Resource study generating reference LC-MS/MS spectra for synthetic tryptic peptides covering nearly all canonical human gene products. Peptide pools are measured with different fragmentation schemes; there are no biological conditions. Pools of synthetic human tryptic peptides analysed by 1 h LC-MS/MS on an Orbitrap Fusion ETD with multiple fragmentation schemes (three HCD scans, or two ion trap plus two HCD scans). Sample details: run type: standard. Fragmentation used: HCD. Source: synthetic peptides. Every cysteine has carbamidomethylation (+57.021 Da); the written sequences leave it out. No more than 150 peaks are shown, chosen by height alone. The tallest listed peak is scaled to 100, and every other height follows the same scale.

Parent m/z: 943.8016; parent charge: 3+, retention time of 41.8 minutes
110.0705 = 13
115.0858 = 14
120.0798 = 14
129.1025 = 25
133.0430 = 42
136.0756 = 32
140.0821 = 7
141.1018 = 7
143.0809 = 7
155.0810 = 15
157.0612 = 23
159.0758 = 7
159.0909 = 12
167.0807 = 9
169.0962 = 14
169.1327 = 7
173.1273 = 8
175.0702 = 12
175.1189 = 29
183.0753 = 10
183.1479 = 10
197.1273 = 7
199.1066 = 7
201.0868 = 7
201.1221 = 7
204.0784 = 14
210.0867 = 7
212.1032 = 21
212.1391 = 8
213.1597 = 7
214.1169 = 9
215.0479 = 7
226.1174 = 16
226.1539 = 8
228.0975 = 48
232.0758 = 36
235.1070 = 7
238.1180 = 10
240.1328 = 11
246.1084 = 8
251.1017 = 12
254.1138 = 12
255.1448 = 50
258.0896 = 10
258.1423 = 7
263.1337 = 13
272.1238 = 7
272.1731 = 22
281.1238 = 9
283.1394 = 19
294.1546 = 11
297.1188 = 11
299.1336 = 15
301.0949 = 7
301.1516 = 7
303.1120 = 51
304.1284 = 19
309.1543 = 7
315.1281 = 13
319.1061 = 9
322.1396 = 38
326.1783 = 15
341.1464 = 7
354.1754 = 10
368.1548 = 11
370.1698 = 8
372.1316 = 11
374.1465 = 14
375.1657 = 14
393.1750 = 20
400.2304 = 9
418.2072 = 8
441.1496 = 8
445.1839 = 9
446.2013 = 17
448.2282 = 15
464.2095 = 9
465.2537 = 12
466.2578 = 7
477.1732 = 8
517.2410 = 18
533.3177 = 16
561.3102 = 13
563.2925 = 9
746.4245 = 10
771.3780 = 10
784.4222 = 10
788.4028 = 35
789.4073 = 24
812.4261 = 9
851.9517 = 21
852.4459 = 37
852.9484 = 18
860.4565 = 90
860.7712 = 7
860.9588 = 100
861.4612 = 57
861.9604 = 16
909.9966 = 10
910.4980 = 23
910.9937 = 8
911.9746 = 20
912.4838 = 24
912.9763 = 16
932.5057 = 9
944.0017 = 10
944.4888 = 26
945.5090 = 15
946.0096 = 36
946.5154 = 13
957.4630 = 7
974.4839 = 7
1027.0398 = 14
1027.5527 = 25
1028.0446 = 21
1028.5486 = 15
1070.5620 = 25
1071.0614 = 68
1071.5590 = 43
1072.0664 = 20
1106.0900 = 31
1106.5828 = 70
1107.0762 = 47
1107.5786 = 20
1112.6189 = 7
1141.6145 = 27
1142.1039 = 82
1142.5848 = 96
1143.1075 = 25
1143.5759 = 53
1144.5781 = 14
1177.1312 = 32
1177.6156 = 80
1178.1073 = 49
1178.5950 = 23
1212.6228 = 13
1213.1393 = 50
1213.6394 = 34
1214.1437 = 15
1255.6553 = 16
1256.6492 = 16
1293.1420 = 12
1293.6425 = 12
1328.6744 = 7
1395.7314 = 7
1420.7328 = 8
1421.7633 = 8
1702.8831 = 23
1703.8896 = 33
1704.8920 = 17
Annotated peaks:
C(cam) immonium	133.04
Y immonium	136.08
b2-H2O	157.06
W immonium	159.09
b2	175.07
y1	175.12
internal GPG	212.10
internal AAA	214.12
internal PGA	226.12
b3-H2O	228.10
b3	246.11
y2-NH3	255.14
y2	272.17
internal SAC-H2O	301.09
internal AAAS	301.15
internal ACA	303.11
internal ASY-H2O	304.13
y6-NH3²⁺	309.15
internal SAC	319.11
internal ASY	322.14
y3-NH3	326.18
internal ACAA	374.15
internal AASY	393.18
y4	400.23
internal PGAYG	446.20
internal PGPGR	465.25
internal PGPGR isotope	466.26
b5	477.17
internal PGAYGA	517.24
y5	563.29
y8-NH3	771.38
y8	788.40
y8 isotope	789.41
y17-NH3²⁺	851.95
y17-NH3²⁺ isotope	852.45
y17-NH3²⁺ 2nd isotope	852.95
y17²⁺	860.46
y17²⁺ isotope	860.96
y17²⁺ 2nd isotope	861.46
y17²⁺ 3rd isotope	861.96
y18²⁺	910.00
y19²⁺	945.51
y9-NH3	957.46
y9	974.48
y20²⁺	1027.04
y21²⁺	1070.56
y22²⁺	1106.09
y22²⁺ isotope	1106.58
y22²⁺ 2nd isotope	1107.08
y22²⁺ 3rd isotope	1107.58
y23²⁺	1141.61
y11	1142.58
y24²⁺	1177.13
y25²⁺	1212.62
y12	1255.66
y12 isotope	1256.65
y17-NH3	1702.88
y17-NH3 isotope	1703.89
y17-NH3 2nd isotope	1704.89
Best candidate: SSACAAAASYAVPGPGRLPAWPGAYGAPR (confidence 99%)
Chemical formula: C126H189N37O36S
Share of listed intensity explained: 51%
Measured neutral mass: 2828.383 Da
Stretches of unproven order: P13-R17, P19-A20, P22-A24, G26-A27